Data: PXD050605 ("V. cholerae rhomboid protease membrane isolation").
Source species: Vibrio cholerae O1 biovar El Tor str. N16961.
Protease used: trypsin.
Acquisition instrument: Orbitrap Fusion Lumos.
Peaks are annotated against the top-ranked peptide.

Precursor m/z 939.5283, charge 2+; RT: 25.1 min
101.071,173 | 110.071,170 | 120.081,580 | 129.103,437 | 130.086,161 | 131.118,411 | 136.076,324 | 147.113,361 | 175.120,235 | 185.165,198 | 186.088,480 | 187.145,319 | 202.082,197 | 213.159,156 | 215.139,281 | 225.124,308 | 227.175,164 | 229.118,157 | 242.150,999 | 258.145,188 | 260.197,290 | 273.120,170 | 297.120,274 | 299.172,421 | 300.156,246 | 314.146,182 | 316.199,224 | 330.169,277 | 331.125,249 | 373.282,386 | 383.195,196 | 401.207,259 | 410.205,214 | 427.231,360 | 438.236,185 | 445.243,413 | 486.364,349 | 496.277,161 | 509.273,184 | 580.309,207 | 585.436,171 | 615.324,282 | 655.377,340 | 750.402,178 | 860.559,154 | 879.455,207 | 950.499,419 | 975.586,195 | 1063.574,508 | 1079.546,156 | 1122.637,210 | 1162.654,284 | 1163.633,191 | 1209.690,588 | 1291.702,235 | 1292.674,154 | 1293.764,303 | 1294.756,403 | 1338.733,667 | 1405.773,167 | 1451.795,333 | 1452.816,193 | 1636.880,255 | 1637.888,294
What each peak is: y1 +K at 147.113; y2 +L at 260.197; y3 +L at 373.282; y4 +I at 486.364; y5 +V at 585.436; y7 +QF at 860.559; y8 +D at 975.586; y10 +SF at 1209.690; y11 +E at 1338.733; y14 +GQI at 1636.880; b2 +LQ at 242.150; b3 +G at 299.172; b4 +Q at 427.231; y1-H2O at 129.103; y1-NH3 at 130.086; b2-NH3 at 225.124; b4-NH3 at 410.205; QGQ internal at 314.146; IES internal at 330.169; imm(Q) at 101.071; imm(F) at 120.081; y14 M+1 at 1637.888
Best candidate: LQGQIESFDQFVILLK
Certainty: fairly high
Mods: none
Monoisotopic mass: 1877.0299 Da
Mass error: +6.5 ppm
Explained intensity: 42%
Bond coverage: 12 of 15
Protein match: RNA-binding protein Hfq (hfq, Q9KV11)
Protein positions: 32-47
Measured neutral mass: 1877.042 Da
Further peaks fit a co-eluting peptide: SNAEALEVIAEAVAAAGYK [z=2] - b2 at 202.082; b3 at 273.120; y4 at 438.236; y5 at 509.273; y6 at 580.309; y9 at 879.455; y10 at 950.499; y11 at 1063.574; y12 at 1162.654